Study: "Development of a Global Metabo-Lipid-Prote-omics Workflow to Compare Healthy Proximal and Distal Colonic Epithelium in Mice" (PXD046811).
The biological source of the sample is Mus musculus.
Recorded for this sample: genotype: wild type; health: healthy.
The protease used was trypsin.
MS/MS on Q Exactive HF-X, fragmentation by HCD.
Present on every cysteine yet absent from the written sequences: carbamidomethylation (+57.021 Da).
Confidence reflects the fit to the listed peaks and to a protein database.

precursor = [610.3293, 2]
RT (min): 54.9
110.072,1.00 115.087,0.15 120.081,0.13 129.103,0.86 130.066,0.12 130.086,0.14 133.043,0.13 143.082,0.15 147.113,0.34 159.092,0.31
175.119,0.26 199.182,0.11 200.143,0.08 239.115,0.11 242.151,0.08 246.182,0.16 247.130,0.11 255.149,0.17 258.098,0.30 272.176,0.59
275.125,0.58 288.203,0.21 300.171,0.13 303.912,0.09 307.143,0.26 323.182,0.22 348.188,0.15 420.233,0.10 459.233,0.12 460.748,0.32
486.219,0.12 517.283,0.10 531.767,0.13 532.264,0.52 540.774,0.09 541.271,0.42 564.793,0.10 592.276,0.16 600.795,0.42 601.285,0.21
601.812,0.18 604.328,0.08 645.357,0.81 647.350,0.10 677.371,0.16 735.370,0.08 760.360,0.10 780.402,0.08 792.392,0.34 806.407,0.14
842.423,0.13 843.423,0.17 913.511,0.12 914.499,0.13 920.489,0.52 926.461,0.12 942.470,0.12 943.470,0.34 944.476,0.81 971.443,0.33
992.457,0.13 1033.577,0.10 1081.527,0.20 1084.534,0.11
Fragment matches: 129.10 y1-H2O, 130.09 y1-NH3, 133.04 immonium C(cam), 147.11 y1, 159.09 immonium W, 272.18 a2, 300.17 b2, 307.14 y2, 420.23 y3, 460.75 y8++, 517.28 y9++, 601.81 precursor-NH3++, 677.37 y6, 792.39 y7, 913.51 b8, 920.49 y8, 1033.58 y9
Best candidate: WLKDGTVLCK 99%
Modified residues: only the fixed ones
Calculated monoisotopic mass: 1218.6431 Da
Mass error: +0.8 ppm
Backbone bonds with an ion: 7 of 9
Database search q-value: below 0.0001
From protein: Transgelin-2 (Tagln2, Q9WVA4)
Taxon: Mus musculus
Precursor neutral mass: 1218.644 Da
Likely also present: AASGTKEDPNLVPSISNK (3+), giving 143.08 b2, 348.19 y3, 645.36 y6, 971.44 b10, 1084.53 b11